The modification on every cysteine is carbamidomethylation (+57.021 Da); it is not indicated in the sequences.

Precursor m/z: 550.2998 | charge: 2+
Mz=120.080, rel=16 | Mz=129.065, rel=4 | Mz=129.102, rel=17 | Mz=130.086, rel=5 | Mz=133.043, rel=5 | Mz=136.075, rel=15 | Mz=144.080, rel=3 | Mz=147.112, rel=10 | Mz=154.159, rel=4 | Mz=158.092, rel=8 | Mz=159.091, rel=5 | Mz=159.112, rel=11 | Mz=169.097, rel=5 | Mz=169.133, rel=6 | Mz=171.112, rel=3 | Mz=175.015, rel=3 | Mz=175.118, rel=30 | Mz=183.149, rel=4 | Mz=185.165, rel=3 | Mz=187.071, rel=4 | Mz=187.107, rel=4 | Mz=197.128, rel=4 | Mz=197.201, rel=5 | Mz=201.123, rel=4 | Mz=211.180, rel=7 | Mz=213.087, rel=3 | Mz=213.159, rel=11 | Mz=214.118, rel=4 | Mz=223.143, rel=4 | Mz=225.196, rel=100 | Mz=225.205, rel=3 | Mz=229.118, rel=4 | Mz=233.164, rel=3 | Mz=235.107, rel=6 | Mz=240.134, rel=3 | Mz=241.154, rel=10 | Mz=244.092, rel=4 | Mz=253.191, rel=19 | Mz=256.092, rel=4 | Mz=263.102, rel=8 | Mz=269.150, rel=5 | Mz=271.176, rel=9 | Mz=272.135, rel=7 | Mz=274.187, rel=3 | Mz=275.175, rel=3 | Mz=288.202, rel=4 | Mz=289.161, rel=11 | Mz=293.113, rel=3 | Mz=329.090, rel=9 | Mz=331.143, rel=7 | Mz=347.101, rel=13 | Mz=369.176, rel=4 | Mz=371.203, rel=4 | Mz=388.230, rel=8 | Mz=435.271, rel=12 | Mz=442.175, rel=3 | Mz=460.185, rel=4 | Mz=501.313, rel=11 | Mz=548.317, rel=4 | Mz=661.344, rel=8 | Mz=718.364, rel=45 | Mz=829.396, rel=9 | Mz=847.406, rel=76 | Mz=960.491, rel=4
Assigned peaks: 133.04 imm(C(cam)), 158.09 y1-NH3, 175.12 y1, 185.17 int(LV-CO), 187.07 int(EG), 213.16 int(LV), 214.12 int(VGG), 225.20 a2, 253.19 b2, 272.14 y3-NH3, 289.16 y3, 329.09 int(EGC-H2O), 331.14 int(GCL), 347.10 int(EGC), 371.20 y4-NH3, 388.23 y4, 460.19 int(LEGC), 501.31 y5, 661.34 y6, 718.36 y7, 829.40 y8-H2O, 847.41 y8, 960.49 y9
Best candidate: [Delta:H(2)C(2)]-LLEGCLVGGR
Probability: 85%
Mods: an acetaldehyde adduct on the N-terminus
Theoretical neutral mass: 1098.5856 Da
Precursor error: -0.5 ppm
Protein match: NADH dehydrogenase [ubiquinone] flavoprotein 1, mitochondrial (NDUFV1, P49821)
Protein's organism: Homo sapiens
Stretches of unproven order: none

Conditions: Organism of origin: Homo sapiens. Sample details: strain: OCI-AML5; material: cells. The protein sample was treated with trypsin for digestion. Which instrument and fragmentation? Q Exactive HF and HCD.